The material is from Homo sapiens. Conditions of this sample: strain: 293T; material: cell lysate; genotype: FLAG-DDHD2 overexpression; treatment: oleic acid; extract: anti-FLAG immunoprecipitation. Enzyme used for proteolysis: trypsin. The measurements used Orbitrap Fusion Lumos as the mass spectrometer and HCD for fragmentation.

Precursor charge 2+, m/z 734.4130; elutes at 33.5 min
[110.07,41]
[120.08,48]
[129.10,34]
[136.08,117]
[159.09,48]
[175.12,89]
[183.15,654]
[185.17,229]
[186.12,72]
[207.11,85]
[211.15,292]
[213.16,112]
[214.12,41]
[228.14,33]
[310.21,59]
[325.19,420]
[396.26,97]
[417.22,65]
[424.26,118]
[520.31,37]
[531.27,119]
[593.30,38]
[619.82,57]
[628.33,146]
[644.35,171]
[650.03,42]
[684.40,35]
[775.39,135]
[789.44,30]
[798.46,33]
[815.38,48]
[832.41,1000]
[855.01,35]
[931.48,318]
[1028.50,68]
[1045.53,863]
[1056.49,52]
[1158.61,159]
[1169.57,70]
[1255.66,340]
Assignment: VLPINVGMLNGGQR (very strong, 99%)
Precursor error: +5.9 ppm
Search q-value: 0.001
From protein: Triacylglycerol hydrolase DDHD2 (DDHD2, O94830)
Precursor neutral mass: 1466.811 Da
Specificity: one end was not made by the enzyme
Order not shown by the fragments: V1-L2, G11-Q13
What each peak is: 175.12: y1, 183.15: int(LP-CO), 185.17: a2, 186.12: int(NV-CO), 211.15: int(LP), 213.16: b2, 214.12: int(NV), 228.14: int(IN), 310.21: b3, 325.19: int(PIN), 417.22: y4, 424.26: int(PINV), 520.31: b5-NH3, 531.27: y5, 619.82: y12-NH3++, 628.33: y12++, 644.35: y6, 775.39: y7, 815.38: y8-NH3, 832.41: y8, 931.48: y9, 1028.50: y10-NH3, 1045.53: y10, 1158.61: y11, 1255.66: y12